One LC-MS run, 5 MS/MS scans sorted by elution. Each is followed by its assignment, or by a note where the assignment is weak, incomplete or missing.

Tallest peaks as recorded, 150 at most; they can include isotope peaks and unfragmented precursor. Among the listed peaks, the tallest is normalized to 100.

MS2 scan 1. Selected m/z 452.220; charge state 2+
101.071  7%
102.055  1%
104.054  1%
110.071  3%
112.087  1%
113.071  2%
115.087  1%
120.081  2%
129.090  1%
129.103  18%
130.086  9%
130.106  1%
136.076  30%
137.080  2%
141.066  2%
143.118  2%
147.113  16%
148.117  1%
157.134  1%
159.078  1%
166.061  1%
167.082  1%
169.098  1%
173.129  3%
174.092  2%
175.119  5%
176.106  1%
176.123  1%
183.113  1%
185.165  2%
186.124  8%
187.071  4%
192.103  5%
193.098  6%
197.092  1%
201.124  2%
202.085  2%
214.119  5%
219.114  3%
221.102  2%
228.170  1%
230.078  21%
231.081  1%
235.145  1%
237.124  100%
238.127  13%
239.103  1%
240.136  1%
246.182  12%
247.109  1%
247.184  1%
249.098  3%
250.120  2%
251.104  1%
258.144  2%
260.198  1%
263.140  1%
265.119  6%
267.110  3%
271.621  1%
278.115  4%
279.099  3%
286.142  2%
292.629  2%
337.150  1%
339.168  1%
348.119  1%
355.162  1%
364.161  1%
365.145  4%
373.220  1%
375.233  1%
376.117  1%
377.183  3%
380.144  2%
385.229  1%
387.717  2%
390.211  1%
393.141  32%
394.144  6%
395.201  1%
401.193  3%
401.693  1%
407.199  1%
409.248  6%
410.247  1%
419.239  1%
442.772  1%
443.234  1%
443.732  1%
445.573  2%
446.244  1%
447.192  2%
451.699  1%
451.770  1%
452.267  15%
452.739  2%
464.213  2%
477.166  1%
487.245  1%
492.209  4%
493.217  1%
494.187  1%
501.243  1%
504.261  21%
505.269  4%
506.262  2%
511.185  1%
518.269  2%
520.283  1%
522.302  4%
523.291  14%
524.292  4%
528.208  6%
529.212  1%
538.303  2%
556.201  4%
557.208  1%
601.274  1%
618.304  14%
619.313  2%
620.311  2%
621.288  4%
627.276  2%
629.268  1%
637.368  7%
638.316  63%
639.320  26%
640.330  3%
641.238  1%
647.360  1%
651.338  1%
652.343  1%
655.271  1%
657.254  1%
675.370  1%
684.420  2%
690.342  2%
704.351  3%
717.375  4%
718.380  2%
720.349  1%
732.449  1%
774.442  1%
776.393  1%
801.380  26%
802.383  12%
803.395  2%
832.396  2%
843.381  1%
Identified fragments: [(147.113, "y1 +K"), (246.182, "y2 +V"), (409.248, "y3 +Y"), (523.291, "y4 +N"), (638.316, "y5 +D"), (801.380, "y6 +Y"), (401.193, "y6++"), (265.119, "b2 +TY"), (380.144, "b3 +D"), (494.187, "b4 +N"), (657.254, "b5 +Y"), (129.103, "y1-H2O"), (130.086, "y1-NH3"), (228.170, "y2-H2O"), (506.262, "y4-NH3"), (620.311, "y5-H2O"), (621.288, "y5-NH3"), (247.109, "b2-H2O"), (477.166, "b4-NH3"), (237.124, "a2"), (202.085, "DN-CO internal"), (230.078, "DN internal"), (235.145, "YV-CO internal"), (250.120, "NY-CO internal"), (251.104, "YD-CO internal"), (263.140, "YV internal"), (278.115, "NY internal"), (279.099, "YD internal"), (377.183, "NYV internal"), (393.141, "YDN internal"), (492.209, "DNYV internal"), (136.076, "immonium Y"), (130.106, "y1-H2O iso1"), (137.080, "immonium Y iso1"), (148.117, "y1 iso1"), (231.081, "DN internal iso1"), (238.127, "a2 iso1"), (247.184, "y2 iso1"), (394.144, "YDN internal iso1"), (401.693, "y6++ iso1"), (493.217, "DNYV internal iso1"), (524.292, "y4 iso1"), (639.320, "y5 iso1"), (802.383, "y6 iso1")]
First choice: TYDNYVK with an M+1 precursor - very strong, 99%
Mods: none | Formula: C41H59N9O14 | Species: Methanococcus maripaludis

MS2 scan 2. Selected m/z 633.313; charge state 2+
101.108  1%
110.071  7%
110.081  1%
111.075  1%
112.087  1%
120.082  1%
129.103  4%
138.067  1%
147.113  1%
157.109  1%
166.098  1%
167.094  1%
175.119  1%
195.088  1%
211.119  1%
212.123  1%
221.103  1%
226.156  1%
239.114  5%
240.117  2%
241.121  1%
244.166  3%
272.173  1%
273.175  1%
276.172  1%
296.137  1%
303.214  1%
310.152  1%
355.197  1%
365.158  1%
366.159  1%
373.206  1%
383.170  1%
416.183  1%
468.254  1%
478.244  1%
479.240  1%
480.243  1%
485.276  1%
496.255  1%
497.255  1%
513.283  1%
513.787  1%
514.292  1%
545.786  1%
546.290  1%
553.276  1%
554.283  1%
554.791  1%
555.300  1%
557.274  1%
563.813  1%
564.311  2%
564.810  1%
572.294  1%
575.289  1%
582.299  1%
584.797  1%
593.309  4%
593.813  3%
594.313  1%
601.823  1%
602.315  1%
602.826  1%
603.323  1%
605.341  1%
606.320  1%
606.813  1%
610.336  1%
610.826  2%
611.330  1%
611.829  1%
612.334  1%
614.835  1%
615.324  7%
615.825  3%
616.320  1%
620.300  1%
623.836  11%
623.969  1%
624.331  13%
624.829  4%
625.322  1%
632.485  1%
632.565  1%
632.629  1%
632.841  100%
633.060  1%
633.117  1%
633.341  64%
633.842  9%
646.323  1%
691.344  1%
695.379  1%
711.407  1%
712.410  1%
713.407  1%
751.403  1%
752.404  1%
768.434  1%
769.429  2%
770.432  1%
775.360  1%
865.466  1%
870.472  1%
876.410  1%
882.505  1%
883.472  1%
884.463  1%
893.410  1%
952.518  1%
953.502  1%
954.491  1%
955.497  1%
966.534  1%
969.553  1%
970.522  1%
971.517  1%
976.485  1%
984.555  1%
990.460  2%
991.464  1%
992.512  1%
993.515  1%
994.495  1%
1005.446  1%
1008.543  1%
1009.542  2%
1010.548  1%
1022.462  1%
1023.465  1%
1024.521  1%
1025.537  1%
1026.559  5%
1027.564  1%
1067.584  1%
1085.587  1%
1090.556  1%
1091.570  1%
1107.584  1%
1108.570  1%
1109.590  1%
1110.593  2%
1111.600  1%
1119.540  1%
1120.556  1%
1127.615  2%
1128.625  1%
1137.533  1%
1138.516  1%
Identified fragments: [(147.113, "y1 +K"), (244.166, "y2 +P"), (373.206, "y3 +E"), (575.289, "y4 +W(ox)"), (646.323, "y5 +A"), (775.360, "y6 +E"), (876.410, "y7 +T"), (990.460, "y8 +N"), (1137.533, "y9 +F"), (276.172, "b2 +KF"), (620.300, "b5 +NTE"), (691.344, "b6 +A"), (893.410, "b7 +W(ox)"), (1022.462, "b8 +E"), (129.103, "y1-H2O"), (226.156, "y2-H2O"), (355.197, "y3-H2O"), (557.274, "y4-H2O"), (1005.446, "b8-NH3"), (101.108, "a1"), (120.082, "immonium F"), (991.464, "y8 iso1"), (1023.465, "b8 iso1")]
First choice: KFNTEAW(ox)EPK - weak, 40%

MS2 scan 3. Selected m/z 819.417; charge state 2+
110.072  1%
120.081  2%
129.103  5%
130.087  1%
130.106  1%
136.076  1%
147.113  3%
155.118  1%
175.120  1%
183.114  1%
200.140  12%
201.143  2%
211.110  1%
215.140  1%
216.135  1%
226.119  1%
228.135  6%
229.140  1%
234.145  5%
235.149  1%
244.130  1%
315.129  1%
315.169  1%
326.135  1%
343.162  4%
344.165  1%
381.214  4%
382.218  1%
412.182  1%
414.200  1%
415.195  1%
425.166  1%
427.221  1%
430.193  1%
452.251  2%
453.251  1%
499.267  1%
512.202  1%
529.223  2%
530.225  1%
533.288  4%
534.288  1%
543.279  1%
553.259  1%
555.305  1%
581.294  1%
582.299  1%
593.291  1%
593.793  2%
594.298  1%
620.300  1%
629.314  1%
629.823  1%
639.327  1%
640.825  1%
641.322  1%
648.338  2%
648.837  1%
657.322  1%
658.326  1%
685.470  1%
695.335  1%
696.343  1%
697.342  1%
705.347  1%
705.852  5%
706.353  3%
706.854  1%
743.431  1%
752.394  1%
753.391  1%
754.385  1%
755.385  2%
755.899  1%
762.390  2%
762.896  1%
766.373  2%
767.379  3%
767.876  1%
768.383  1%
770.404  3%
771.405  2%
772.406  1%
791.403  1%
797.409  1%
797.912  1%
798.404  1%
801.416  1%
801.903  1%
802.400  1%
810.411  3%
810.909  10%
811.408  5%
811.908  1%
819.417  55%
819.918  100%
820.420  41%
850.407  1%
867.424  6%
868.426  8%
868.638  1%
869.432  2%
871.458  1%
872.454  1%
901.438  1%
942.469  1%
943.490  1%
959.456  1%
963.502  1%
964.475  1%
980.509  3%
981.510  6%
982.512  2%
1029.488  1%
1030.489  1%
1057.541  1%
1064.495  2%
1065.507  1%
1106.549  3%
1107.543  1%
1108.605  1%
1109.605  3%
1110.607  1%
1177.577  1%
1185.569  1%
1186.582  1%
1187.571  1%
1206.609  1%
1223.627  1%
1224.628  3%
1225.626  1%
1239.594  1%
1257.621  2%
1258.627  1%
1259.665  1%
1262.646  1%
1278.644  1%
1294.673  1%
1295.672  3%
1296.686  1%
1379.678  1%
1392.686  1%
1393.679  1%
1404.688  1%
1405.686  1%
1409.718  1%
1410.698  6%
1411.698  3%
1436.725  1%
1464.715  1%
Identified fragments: [(147.113, "y1 +K"), (234.145, "y2 +S"), (381.214, "y3 +F"), (452.251, "y4 +A"), (581.294, "y5 +E"), (695.335, "y6 +N"), (766.373, "y7 +A"), (867.424, "y8 +T"), (980.509, "y9 +I"), (1108.605, "y10 +K"), (1223.627, "y11 +D"), (1294.673, "y12 +A"), (705.347, "y13++ +D"), (228.135, "b2 +NI"), (343.162, "b3 +D"), (414.200, "b4 +A"), (529.223, "b5 +D"), (657.322, "b6 +K"), (770.404, "b7 +I"), (871.458, "b8 +T"), (1185.569, "b11 +ANE"), (593.291, "b11++"), (129.103, "y1-H2O"), (130.087, "y1-NH3"), (216.135, "y2-H2O"), (850.407, "y8-NH3"), (1206.609, "y11-NH3"), (639.327, "y12-NH3++"), (1392.686, "y13-NH3"), (211.110, "b2-NH3"), (326.135, "b3-NH3"), (512.202, "b5-NH3"), (752.394, "b7-H2O"), (427.221, "b8-H2O++"), (1239.594, "b12-NH3"), (620.300, "b12-NH3++"), (200.140, "a2"), (315.169, "a3"), (810.411, "prec-NH3++"), (215.140, "IT internal"), (244.130, "DK internal"), (315.129, "ANE internal"), (430.193, "DADK internal"), (120.081, "immonium F"), (130.106, "y1-H2O iso1"), (201.143, "a2 iso1"), (229.140, "b2 iso1"), (235.149, "y2 iso1"), (344.165, "b3 iso1"), (382.218, "y3 iso1"), (453.251, "y4 iso1"), (530.225, "b5 iso1"), (582.299, "y5 iso1"), (593.793, "b11++ iso1"), (594.298, "b11++ iso2"), (658.326, "b6 iso1"), (696.343, "y6 iso1"), (697.342, "y6 iso2"), (705.852, "y13++ iso1"), (706.353, "y13++ iso2"), (706.854, "y13++ iso3"), (753.391, "b7-H2O iso1"), (767.379, "y7 iso1"), (768.383, "y7 iso2"), (771.405, "b7 iso1"), (772.406, "b7 iso2"), (810.909, "prec-NH3++ iso1"), (811.408, "prec-NH3++ iso2"), (811.908, "prec-NH3++ iso3"), (868.426, "y8 iso1"), (869.432, "y8 iso2"), (872.454, "b8 iso1"), (981.510, "y9 iso1"), (982.512, "y9 iso2"), (1109.605, "y10 iso1"), (1110.607, "y10 iso2"), (1186.582, "b11 iso1"), (1224.628, "y11 iso1"), (1225.626, "y11 iso2"), (1295.672, "y12 iso1"), (1296.686, "y12 iso2"), (1393.679, "y13-NH3 iso1")]
First choice: NIDADKITANEAFSK with an M+1 precursor - very strong, 99%
Mods: none | Formula: C70H113N19O26 | Species: Methanococcus maripaludis

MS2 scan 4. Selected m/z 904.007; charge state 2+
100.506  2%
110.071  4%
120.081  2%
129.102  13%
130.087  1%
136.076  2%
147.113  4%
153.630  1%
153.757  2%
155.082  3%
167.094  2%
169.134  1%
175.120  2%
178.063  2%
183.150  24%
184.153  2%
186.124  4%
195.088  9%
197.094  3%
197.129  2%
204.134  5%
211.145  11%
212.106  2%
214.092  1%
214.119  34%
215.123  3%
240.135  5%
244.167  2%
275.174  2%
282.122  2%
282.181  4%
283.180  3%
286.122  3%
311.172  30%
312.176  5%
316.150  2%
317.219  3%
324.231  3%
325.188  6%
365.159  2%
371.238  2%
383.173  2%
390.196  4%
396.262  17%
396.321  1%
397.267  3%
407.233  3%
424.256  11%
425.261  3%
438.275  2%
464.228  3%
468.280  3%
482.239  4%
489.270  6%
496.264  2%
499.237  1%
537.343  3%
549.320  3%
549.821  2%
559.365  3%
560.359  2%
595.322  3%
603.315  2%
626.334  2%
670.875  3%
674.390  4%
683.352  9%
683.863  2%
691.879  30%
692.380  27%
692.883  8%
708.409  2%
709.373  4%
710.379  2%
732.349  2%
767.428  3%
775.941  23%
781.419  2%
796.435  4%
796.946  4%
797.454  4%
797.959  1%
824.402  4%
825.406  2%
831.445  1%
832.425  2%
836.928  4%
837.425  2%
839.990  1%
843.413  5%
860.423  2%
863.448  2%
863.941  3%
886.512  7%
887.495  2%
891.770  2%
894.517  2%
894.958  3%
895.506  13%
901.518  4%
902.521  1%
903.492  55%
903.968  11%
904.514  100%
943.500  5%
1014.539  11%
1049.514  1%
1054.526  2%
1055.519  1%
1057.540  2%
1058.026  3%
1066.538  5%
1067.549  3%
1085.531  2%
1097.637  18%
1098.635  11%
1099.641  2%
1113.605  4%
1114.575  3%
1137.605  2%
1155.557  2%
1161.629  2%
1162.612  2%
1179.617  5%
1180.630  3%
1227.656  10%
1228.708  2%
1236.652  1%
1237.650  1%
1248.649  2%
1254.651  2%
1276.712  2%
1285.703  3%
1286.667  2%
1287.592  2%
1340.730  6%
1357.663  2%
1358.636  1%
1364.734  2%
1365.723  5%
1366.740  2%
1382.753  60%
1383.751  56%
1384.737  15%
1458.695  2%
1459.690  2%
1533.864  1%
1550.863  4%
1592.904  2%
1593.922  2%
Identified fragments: [(147.113, "y1 +K"), (204.134, "y2 +G"), (317.219, "y3 +I"), (559.365, "y5 +NK"), (674.390, "y6 +D"), (901.518, "y8 +NI"), (1097.637, "y10 +PV"), (549.320, "y10++"), (1285.703, "y12 +GM"), (1382.753, "y13 +P"), (691.879, "y13++"), (1592.904, "y15 +PI"), (796.946, "y15++"), (214.119, "b2 +VN"), (311.172, "b3 +P"), (424.256, "b4 +I"), (709.373, "b7 +PGM"), (129.102, "y1-H2O"), (130.087, "y1-NH3"), (1364.734, "y13-H2O"), (1365.723, "y13-NH3"), (197.094, "b2-NH3"), (407.233, "b4-NH3"), (887.495, "b9-H2O"), (186.124, "a2"), (283.180, "a3"), (396.262, "a4"), (155.082, "PG internal"), (169.134, "PV-CO internal"), (183.150, "PI-CO internal"), (197.129, "PV internal"), (211.145, "PI internal"), (212.106, "NP internal"), (286.122, "PGM internal"), (325.188, "NPI internal"), (383.173, "PGMP internal"), (496.264, "PIPGM internal"), (184.153, "PI-CO internal iso1"), (215.123, "b2 iso1"), (312.176, "b3 iso1"), (397.267, "a4 iso1"), (425.261, "b4 iso1"), (549.821, "y10++ iso1"), (692.380, "y13++ iso1"), (692.883, "y13++ iso2"), (710.379, "b7 iso1"), (797.454, "y15++ iso1"), (797.959, "y15++ iso2"), (902.521, "y8 iso1"), (1098.635, "y10 iso1"), (1099.641, "y10 iso2"), (1383.751, "y13 iso1")]
First choice: VNPIPGMPVNIDNKIGK with an M+1 precursor - very strong, 99%
Mods: none | Formula: C80H136N22O23S | Species: Methanococcus maripaludis

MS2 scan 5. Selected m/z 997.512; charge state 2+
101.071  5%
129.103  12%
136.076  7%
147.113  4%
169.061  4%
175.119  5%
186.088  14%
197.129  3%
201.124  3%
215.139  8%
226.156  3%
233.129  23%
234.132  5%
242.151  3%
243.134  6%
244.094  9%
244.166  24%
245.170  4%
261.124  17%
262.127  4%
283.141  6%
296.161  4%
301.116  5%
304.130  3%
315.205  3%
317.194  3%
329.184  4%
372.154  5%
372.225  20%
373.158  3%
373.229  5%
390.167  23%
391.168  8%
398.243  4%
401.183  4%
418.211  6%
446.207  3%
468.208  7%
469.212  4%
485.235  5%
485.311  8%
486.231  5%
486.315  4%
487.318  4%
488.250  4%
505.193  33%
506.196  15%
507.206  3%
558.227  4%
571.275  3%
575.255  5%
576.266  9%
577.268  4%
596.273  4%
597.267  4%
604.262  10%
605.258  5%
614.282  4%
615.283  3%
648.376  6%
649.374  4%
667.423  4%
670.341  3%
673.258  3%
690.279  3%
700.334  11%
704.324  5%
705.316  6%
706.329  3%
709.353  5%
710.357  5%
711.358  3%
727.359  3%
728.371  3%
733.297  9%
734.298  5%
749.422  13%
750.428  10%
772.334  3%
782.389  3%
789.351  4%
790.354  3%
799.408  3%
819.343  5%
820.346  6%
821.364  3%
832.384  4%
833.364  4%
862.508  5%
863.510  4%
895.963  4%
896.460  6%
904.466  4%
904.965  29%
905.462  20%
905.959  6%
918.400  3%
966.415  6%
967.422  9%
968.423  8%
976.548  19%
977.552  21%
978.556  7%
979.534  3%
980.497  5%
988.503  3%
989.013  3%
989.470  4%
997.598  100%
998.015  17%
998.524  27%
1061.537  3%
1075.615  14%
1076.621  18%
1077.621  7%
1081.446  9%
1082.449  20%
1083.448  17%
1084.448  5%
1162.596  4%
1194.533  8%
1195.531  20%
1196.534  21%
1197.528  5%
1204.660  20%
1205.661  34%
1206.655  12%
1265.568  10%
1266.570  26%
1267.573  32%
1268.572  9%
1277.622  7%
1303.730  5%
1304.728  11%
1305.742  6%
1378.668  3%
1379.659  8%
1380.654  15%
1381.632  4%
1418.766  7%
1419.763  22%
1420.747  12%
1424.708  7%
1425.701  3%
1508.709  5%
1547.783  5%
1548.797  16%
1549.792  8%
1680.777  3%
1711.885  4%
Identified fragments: [(147.113, "y1 +K"), (244.166, "y2 +P"), (315.205, "y3 +A"), (372.225, "y4 +G"), (485.311, "y5 +I"), (648.376, "y6 +Y"), (749.422, "y7 +T"), (862.508, "y8 +I"), (976.548, "y9 +N"), (1075.615, "y10 +V"), (1204.660, "y11 +E"), (1303.730, "y12 +V"), (1418.766, "y13 +D"), (1547.783, "y14 +E"), (904.466, "y16++ +PY"), (186.088, "b2 +AN"), (283.141, "b3 +P"), (446.207, "b4 +Y"), (575.255, "b5 +E"), (690.279, "b6 +D"), (789.351, "b7 +V"), (918.400, "b8 +E"), (1508.709, "b13"), (129.103, "y1-H2O"), (226.156, "y2-H2O"), (895.963, "y16-NH3++"), (169.061, "b2-NH3"), (558.227, "b5-NH3"), (673.258, "b6-NH3"), (418.211, "a4"), (988.503, "prec-NH3++"), (242.151, "IGA internal"), (329.184, "NIT internal"), (372.154, "PYE-H2O internal"), (390.167, "PYE internal"), (505.193, "PYED internal"), (604.262, "PYEDV internal"), (136.076, "immonium Y"), (245.170, "y2 iso1"), (373.158, "PYE-H2O internal iso1"), (373.229, "y4 iso1"), (391.168, "PYE internal iso1"), (486.315, "y5 iso1"), (506.196, "PYED internal iso1"), (649.374, "y6 iso1"), (750.428, "y7 iso1"), (790.354, "b7 iso1"), (863.510, "y8 iso1"), (896.460, "y16-NH3++ iso1"), (904.965, "y16++ iso1"), (905.462, "y16++ iso2"), (905.959, "y16++ iso3"), (977.552, "y9 iso1"), (978.556, "y9 iso2"), (1076.621, "y10 iso1"), (1077.621, "y10 iso2"), (1205.661, "y11 iso1"), (1206.655, "y11 iso2"), (1304.728, "y12 iso1"), (1305.742, "y12 iso2"), (1419.763, "y13 iso1"), (1548.797, "y14 iso1"), (1549.792, "y14 iso2")]
First choice: ANPYEDVEVNITYIGAPK with an M+1 precursor - very strong, 99%
Mods: none | Formula: C90H137N21O30 | Species: Methanococcus maripaludis

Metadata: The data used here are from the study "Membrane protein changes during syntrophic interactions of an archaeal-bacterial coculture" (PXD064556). Organisms in this study: Nitratidesulfovibrio vulgaris str. Hildenborough and Methanococcus maripaludis S2. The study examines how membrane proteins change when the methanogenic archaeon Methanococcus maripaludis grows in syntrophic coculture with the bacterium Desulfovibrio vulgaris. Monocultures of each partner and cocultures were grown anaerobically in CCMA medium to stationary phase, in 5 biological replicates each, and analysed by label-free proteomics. Experimental condition: treatment: monoculture; material: whole cells; medium: CCMA medium, anaerobic, 37 °C; time: stationary phase. Protein cleavage by trypsin. MS instrument: Orbitrap Exploris 480 | fragmentation: HCD.